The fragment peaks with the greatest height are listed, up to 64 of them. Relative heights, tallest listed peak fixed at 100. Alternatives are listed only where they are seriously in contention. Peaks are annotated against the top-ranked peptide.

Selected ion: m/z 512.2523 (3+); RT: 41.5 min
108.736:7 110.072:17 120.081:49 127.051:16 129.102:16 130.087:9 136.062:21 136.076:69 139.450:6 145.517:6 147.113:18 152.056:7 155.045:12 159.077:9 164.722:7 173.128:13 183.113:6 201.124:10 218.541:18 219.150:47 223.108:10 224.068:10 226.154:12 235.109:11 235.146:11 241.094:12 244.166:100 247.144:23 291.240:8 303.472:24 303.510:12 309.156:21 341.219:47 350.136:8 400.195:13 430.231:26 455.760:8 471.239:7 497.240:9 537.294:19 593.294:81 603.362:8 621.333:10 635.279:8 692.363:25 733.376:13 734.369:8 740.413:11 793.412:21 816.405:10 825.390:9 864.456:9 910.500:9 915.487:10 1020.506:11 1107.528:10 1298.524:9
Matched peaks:
- y1+, 147.113
- y2+, 244.166
- y4+, 430.231
- y5+, 593.294
- y6+, 692.363
- y7+, 793.412
- y8+, 864.456
- b2+, 247.144
- b4+, 497.240
- y1-H2O+, 129.102
- y1-NH3+, 130.087
- y2-H2O+, 226.154
- y10-H2O+, 1020.506
- y11-H2O+, 1107.528
- a2+, 219.150
- internal-SA, 159.077
- internal-TV-CO, 173.128
- internal-TV-H2O, 183.113
- internal-TV, 201.124
- internal-YGE, 350.136
- immonium F, 120.081
- immonium Y, 136.076
Rank 1: FVYSSSATVYGEPK [confident]
Modifications: none | Share of listed intensity explained: 57% | Bond coverage: 9 of 13 | Stretches of unproven order: F1-V2, Y3-S4, G11-E12

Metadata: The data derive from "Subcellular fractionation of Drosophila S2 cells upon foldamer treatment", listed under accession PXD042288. The sample was taken from Drosophila melanogaster. Sample details: material: cultured cells; medium: Schneider's Drosophila medium; time: 48 h. Digestion: trypsin. Acquired on Q Exactive HF with HCD.